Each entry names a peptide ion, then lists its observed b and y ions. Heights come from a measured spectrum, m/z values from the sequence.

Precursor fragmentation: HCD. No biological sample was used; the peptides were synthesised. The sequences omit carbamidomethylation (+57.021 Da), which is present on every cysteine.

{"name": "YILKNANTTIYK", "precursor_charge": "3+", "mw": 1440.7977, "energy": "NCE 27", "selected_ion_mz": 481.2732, "data": [[147.113,13,"y1+"],[277.155,19,"b2+"],[310.176,15,"y2+"],[409.232,1,"b7++"],[423.260,6,"y3+"],[524.308,11,"y4+"],[526.790,31,"y9++"],[583.332,100,"y10++"],[625.356,12,"y5+"],[632.377,2,"b5+"],[639.874,28,"y11++"],[703.414,3,"b6+"],[739.398,5,"y6+"],[810.436,7,"y7+"],[817.457,2,"b7+"],[924.479,37,"y8+"],[1019.552,2,"b9+"],[1052.573,3,"y9+"]]}

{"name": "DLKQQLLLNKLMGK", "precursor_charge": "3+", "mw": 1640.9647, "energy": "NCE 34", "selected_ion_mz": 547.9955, "data": [[147.113,100,"y1+"],[204.134,31,"y2+"],[229.118,90,"b2+"],[243.140,14,"b4++"],[288.681,2,"y5++"],[307.169,18,"b5++"],[335.175,24,"y3+"],[345.702,8,"y6++"],[357.213,8,"b3+"],[363.711,14,"b6++"],[402.244,18,"y7++"],[448.259,31,"y4+"],[458.786,8,"y8++"],[485.272,10,"b4+"],[576.354,18,"y5+"],[613.330,55,"b5+"],[643.387,18,"y11++"],[690.397,53,"y6+"],[707.434,27,"y12++"],[726.414,39,"b6+"],[803.481,51,"y7+"],[839.499,10,"b7+"],[916.565,18,"y8+"],[1029.649,6,"y9+"]]}

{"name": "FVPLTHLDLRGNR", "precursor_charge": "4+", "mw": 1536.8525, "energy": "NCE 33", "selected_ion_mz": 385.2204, "data": [[175.119,8,"y1+"],[247.144,5,"b2+"],[308.188,100,"y5++"],[327.518,4,"y8+++"],[346.183,7,"y3+"],[361.200,2,"y9+++"],[365.701,5,"y6++"],[398.895,1,"y10+++"],[422.243,11,"y7++"],[431.246,2,"y11+++"],[490.773,23,"y8++"],[541.297,61,"y9++"],[597.839,36,"y10++"],[615.369,7,"y5+"],[646.365,2,"y11++"],[730.395,3,"y6+"]]}

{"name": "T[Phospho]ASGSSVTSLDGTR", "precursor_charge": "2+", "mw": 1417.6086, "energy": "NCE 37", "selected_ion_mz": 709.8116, "data": [[175.119,16,"y1+"],[253.058,5,"b2+"],[276.167,2,"y2+"],[333.188,71,"y3+"],[448.215,12,"y4+"],[561.299,10,"y5+"],[648.331,36,"y6+"],[749.379,100,"y7+"],[848.447,38,"y8+"],[935.479,53,"y9+"],[1022.511,29,"y10+"],[1079.533,41,"y11+"],[1166.565,10,"y12+"],[1237.602,3,"y13+"]]}

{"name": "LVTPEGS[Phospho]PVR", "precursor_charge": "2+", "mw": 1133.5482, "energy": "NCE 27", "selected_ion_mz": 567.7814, "data": [[175.119,16,"y1+"],[213.160,76,"b2+"],[314.207,33,"b3+"],[371.240,18,"y3+"],[411.181,92,"y7++"],[461.705,92,"y8++"],[540.303,71,"b5+"],[595.260,10,"y5+"],[724.303,7,"y6+"],[821.355,100,"y7+"],[922.403,51,"y8+"],[1021.471,5,"y9+"]]}

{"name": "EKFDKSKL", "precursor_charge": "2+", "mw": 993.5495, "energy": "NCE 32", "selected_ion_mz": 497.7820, "data": [[132.102,21,"y1+"],[258.145,6,"b2+"],[260.197,24,"y2+"],[295.679,30,"y5++"],[347.229,24,"y3+"],[405.213,15,"b3+"],[432.235,61,"b7++"],[433.261,30,"y7++"],[475.324,35,"y4+"],[520.240,7,"b4+"],[590.351,42,"y5+"],[648.335,7,"b5+"],[735.367,7,"b6+"],[737.419,100,"y6+"],[863.462,19,"b7+"],[865.514,3,"y7+"]]}

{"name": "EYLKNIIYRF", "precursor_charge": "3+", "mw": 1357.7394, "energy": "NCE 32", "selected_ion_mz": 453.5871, "data": [[166.086,6,"y1+"],[293.113,2,"b2+"],[322.187,5,"y2+"],[477.282,4,"y7++"],[485.251,100,"y3+"],[533.824,2,"y8++"],[598.335,43,"y4+"],[648.335,4,"b5+"],[711.419,6,"y5+"],[761.419,3,"b6+"],[825.462,13,"y6+"],[953.557,2,"y7+"]]}

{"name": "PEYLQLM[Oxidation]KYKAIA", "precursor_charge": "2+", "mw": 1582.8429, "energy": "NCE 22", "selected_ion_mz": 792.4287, "data": [[227.103,3,"b2+"],[390.166,5,"b3+"],[402.271,3,"y4+"],[503.250,3,"b4+"],[565.334,2,"y5+"],[631.309,3,"b5+"],[655.844,19,"b10++"],[679.381,6,"y11++"],[691.363,37,"b11++"],[693.429,2,"y6+"],[744.393,3,"b6+"],[747.905,100,"b12++"],[840.465,2,"y7+"],[891.428,2,"b7+"],[953.549,3,"y8+"],[1019.523,1,"b8+"],[1081.607,2,"y9+"],[1182.586,2,"b9+"],[1194.692,1,"y10+"]]}

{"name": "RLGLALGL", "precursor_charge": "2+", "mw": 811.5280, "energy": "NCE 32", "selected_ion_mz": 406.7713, "data": [[132.102,48,"y1+"],[189.123,57,"y2+"],[302.207,3,"y3+"],[327.214,2,"b3+"],[440.298,17,"b4+"],[511.335,100,"b5+"],[624.419,47,"b6+"],[681.441,45,"b7+"]]}

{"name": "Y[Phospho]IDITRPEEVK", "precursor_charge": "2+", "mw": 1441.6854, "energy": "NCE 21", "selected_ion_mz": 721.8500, "data": [[147.113,52,"y1+"],[246.181,95,"y2+"],[357.121,18,"b2+"],[472.148,18,"b3+"],[486.280,65,"y8++"],[543.793,90,"y9++"],[585.232,10,"b4+"],[601.319,57,"y5+"],[757.420,12,"y6+"],[842.381,62,"b6+"],[858.468,35,"y7+"],[971.552,16,"y8+"],[1068.476,13,"b8+"],[1197.519,100,"b9+"],[1296.587,47,"b10+"]]}

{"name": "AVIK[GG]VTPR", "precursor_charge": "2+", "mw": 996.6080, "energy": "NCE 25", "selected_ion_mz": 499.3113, "data": [[171.113,19,"b2+"],[175.119,4,"y1+"],[272.172,26,"y2+"],[284.197,8,"b3+"],[357.716,10,"y5++"],[373.219,22,"y3+"],[414.259,100,"y6++"],[463.793,6,"y7++"],[472.288,35,"y4+"],[526.335,12,"b4+"],[625.403,12,"b5+"],[714.426,36,"y5+"],[726.451,13,"b6+"],[827.510,38,"y6+"]]}

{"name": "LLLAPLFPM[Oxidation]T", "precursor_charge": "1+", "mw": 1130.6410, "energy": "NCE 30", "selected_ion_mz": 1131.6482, "data": [[227.175,15,"b2+"],[267.101,8,"y2+"],[340.259,18,"b3+"],[364.154,100,"y3+"],[411.297,19,"b4+"],[508.349,6,"b5+"],[511.222,22,"y4+"],[621.433,4,"b6+"],[721.359,23,"y6+"],[768.502,8,"b7+"],[792.396,3,"y7+"]]}

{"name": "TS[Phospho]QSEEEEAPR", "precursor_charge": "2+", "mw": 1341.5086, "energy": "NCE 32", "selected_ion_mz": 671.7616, "data": [[175.119,5,"y1+"],[269.053,3,"b2+"],[272.172,37,"y2+"],[343.209,33,"y3+"],[472.251,27,"y4+"],[730.337,50,"y6+"],[859.379,43,"y7+"],[946.411,100,"y8+"],[1074.470,5,"y9+"]]}

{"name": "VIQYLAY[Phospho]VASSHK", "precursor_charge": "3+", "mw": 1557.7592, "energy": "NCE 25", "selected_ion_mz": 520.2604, "data": [[147.113,19,"y1+"],[213.160,66,"b2+"],[341.218,15,"b3+"],[458.236,17,"y4+"],[471.708,44,"y8++"],[528.250,51,"y9++"],[529.273,18,"y5+"],[609.781,80,"y10++"],[628.341,16,"y6+"],[673.811,100,"y11++"],[730.353,44,"y12++"],[871.371,34,"y7+"],[942.408,46,"y8+"],[1055.492,30,"y9+"]]}